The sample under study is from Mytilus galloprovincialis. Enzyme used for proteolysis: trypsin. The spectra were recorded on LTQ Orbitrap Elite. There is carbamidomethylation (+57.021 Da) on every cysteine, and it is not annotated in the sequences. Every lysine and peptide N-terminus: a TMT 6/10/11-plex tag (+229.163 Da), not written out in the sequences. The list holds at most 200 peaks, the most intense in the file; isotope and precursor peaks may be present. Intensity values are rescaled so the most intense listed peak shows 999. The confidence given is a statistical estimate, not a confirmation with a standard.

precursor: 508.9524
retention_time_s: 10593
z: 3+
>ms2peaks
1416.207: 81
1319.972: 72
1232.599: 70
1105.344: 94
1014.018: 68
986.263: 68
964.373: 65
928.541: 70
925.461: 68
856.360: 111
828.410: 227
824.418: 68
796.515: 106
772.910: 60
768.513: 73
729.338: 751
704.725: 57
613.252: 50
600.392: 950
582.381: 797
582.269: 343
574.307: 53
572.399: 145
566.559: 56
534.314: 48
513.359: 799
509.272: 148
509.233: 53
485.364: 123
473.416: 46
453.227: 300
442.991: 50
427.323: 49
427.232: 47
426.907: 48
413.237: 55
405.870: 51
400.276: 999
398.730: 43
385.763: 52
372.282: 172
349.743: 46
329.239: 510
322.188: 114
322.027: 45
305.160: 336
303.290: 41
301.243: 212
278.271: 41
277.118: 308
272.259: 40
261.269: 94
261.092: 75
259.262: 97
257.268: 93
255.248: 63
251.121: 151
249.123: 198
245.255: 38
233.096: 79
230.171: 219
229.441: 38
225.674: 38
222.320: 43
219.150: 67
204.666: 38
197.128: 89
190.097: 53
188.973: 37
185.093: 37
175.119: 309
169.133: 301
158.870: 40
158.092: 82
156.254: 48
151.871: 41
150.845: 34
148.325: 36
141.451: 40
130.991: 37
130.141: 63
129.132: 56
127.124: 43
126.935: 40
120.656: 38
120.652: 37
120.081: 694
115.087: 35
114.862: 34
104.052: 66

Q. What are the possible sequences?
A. VALSPVFEMFR - confident

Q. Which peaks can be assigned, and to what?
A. [(104.05, "immonium M"), (120.08, "immonium F"), (127.12, "tag reporter"), (129.13, "tag reporter"), (130.14, "tag reporter"), (158.09, "y1-NH3"), (169.13, "internal-PV-CO"), (175.12, "y1"), (185.09, "internal-SP"), (197.13, "internal-PV"), (230.17, "cleaved tag"), (233.10, "internal-EM-CO"), (249.12, "internal-FE-CO"), (261.09, "internal-EM"), (277.12, "internal-FE"), (301.24, "a1"), (305.16, "y2-NH3"), (322.19, "y2"), (329.24, "b1"), (372.28, "a2"), (400.28, "b2"), (453.23, "y3"), (485.36, "a3"), (513.36, "b3"), (572.40, "a4"), (582.27, "y4"), (582.38, "b4-H2O"), (600.39, "b4"), (729.34, "y5"), (768.51, "a6"), (796.52, "b6"), (828.41, "y6"), (925.46, "y7")]

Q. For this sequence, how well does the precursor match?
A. From the calculated m/z, 508.9530, an error of -1.3 ppm follows.

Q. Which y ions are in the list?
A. y1, y2, y3, y4, y5, y6 and y7.